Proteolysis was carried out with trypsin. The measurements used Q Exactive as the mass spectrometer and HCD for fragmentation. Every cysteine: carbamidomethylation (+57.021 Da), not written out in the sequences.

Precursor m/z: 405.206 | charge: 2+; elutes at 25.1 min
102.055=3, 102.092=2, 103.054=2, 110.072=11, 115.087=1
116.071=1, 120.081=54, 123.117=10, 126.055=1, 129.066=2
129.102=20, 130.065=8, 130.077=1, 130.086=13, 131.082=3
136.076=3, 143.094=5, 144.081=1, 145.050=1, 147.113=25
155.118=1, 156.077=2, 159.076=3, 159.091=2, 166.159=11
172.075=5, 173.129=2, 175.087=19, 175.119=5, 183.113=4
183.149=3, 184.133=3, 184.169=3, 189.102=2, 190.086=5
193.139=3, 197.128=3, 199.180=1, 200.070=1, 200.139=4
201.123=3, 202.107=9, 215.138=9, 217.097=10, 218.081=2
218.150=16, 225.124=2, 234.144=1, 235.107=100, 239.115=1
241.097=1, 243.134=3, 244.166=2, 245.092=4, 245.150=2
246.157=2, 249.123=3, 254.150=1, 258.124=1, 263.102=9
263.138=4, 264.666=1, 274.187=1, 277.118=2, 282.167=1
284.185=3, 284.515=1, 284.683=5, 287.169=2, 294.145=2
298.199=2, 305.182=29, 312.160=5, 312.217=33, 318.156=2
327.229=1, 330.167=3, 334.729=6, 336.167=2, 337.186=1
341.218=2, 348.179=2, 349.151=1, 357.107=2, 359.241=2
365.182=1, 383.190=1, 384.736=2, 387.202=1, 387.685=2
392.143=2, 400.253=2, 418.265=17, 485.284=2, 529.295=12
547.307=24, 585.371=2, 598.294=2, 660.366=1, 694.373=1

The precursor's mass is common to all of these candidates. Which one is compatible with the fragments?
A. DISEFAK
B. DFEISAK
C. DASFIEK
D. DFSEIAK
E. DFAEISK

B, i.e. DFEISAK. The number of matched b and y ions is 3 for A, 8 for B, 2 for C, 5 for D and 5 for E.

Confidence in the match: 99%
Labelled peaks:
* 102.055 = imm. E
* 120.081 = imm. F
* 129.102 = y1-H2O
* 130.086 = y1-NH3
* 131.082 = internal SA-CO
* 147.113 = y1
* 159.076 = internal SA
* 200.139 = y2-H2O
* 201.123 = y2-NH3
* 215.138 = internal EI-CO
* 218.150 = y2
* 225.124 = internal EI-H2O
* 235.107 = a2
* 243.134 = internal EI
* 245.092 = b2-H2O
* 249.123 = internal FE-CO
* 263.102 = b2
* 277.118 = internal FE
* 287.169 = y3-H2O
* 305.182 = y3
* 330.167 = internal EIS
* 392.143 = b3
* 400.253 = y4-H2O
* 418.265 = y4
* 529.295 = y5-H2O
* 547.307 = y5
* 694.373 = y6